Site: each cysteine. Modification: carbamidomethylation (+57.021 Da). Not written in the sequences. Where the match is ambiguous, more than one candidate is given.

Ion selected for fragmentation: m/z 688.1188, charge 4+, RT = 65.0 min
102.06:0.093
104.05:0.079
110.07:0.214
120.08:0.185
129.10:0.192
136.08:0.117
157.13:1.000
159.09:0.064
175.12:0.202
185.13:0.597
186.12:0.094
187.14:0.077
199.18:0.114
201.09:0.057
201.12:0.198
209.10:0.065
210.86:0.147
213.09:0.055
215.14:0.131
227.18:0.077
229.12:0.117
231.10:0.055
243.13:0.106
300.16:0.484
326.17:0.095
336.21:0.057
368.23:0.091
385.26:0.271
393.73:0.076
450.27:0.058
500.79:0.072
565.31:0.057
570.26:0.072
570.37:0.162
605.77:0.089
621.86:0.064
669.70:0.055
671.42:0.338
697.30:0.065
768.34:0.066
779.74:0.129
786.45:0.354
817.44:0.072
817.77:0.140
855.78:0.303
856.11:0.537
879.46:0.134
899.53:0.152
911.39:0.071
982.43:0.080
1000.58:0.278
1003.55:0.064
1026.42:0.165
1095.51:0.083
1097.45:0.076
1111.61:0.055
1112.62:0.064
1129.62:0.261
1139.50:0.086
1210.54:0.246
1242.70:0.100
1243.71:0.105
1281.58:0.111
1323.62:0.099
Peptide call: LADLMEAHAEELALLETLDTGKPIR - very high, 99%
Elemental formula: C120H201N31O40S
Calculated monoisotopic mass: 2748.4368 Da
Precursor mass error: +3.4 ppm
Cleavages seen: 16 of 24
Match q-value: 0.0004
From protein: NADP/NAD-dependent aldehyde dehydrogenase PuuC (puuC, P23883)
Protein positions: 90-114
Precursor neutral mass: 2748.446 Da
Residues whose order the peaks leave open: M5-A7, H8-E11, A13-L14, G21-K22, P23-I24
Assigned peaks: [(157.13, "a2"), (185.13, "b2"), (856.11, "y23 3+ isotope"), (300.16, "b3"), (786.45, "y7"), (671.42, "y6"), (855.78, "y23 3+"), (1000.58, "y9"), (385.26, "y3"), (1129.62, "y10"), (1210.54, "b11"), (110.07, "Imm-H"), (175.12, "y1"), (201.12, "int. DL-CO"), (570.37, "y5"), (899.53, "y8"), (817.77, "y22 3+ isotope"), (879.46, "y24 3+"), (215.14, "int. TL"), (779.74, "y21 3+"), (229.12, "int. DL"), (199.18, "int. LL-CO"), (243.13, "int. EL"), (1243.71, "y11 isotope"), (1242.70, "y11"), (1323.62, "b12"), (186.12, "int. GK"), (102.06, "Imm-E"), (368.23, "y3-NH3"), (605.77, "b11 2+"), (104.05, "Imm-M"), (227.18, "int. LL"), (187.14, "int. TL-CO"), (393.73, "y7 2+"), (500.79, "y9 2+"), (817.44, "y22 3+"), (209.10, "int. AH"), (1112.62, "y10-H2O isotope"), (1003.55, "y18 2+"), (621.86, "y11 2+"), (450.27, "y8 2+"), (201.09, "int. EA"), (336.21, "y6 2+"), (565.31, "y10 2+"), (1111.61, "y10-H2O"), (213.09, "int. ET-H2O"), (231.10, "int. ET")]

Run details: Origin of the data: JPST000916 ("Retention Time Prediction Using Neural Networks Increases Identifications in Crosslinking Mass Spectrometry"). Sample source (organism): Escherichia coli. Conditions of this sample: strain: K-12 BW25113; material: cell lysate (soluble high molecular weight proteome); treatment: crosslinked with disuccinimidyl suberate; extract: SEC fractions pooled, SCX and hSAX fractionation; fraction: SCX 18, hSAX 10. enzyme=trypsin. Instrument used: Q Exactive.